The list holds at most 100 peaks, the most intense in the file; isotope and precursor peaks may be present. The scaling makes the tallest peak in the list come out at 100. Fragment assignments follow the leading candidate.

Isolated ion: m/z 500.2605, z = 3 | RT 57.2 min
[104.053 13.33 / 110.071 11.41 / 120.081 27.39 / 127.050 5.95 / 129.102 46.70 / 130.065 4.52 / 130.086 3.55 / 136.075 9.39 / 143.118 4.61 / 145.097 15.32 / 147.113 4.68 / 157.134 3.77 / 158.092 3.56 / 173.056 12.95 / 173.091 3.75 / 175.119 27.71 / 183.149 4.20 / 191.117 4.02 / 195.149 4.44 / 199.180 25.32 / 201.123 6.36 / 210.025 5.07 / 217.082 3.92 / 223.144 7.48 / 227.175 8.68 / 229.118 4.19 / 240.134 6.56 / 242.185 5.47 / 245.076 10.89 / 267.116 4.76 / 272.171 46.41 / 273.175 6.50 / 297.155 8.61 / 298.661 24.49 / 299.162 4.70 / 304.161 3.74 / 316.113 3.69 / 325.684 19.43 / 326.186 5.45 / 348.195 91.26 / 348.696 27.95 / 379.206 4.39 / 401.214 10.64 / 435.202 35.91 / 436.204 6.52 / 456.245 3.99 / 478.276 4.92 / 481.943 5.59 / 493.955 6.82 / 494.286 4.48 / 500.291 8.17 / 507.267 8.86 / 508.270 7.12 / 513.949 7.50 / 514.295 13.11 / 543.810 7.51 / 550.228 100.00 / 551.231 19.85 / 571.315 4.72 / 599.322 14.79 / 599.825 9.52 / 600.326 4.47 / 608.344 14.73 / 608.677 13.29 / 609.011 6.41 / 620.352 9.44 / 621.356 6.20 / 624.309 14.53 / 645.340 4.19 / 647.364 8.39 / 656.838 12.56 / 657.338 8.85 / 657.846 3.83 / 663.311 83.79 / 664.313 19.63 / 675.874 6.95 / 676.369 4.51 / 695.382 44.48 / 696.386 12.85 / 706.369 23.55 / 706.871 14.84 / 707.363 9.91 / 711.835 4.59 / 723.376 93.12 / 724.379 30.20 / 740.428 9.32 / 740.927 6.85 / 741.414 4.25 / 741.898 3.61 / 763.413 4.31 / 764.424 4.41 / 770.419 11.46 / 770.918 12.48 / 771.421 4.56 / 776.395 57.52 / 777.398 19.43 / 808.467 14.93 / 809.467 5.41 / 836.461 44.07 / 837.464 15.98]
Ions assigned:
imm(M): 104.053
y1-NH3: 158.092
y1: 175.119
y2: 304.161
y3: 435.202
y3 13C: 436.204
y4: 550.228
y4 13C: 551.231
b6: 624.309
y5: 663.311
y5 13C: 664.313
a7: 695.382
a7 13C: 696.386
b7: 723.376
b7 13C: 724.379
y6: 776.395
y6 13C: 777.398
a8: 808.467
a8 13C: 809.467
b8: 836.461
b8 13C: 837.464
Sequence: ARDIN[Ammonia-loss]AVLIDMER
Estimated probability: 65%
Measured neutral mass: 1497.760 Da

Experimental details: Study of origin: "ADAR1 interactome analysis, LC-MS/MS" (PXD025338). The sample comes from Homo sapiens. The peptides come from proteins digested with trypsin. MS2 spectra: HCD, acquired on Q Exactive.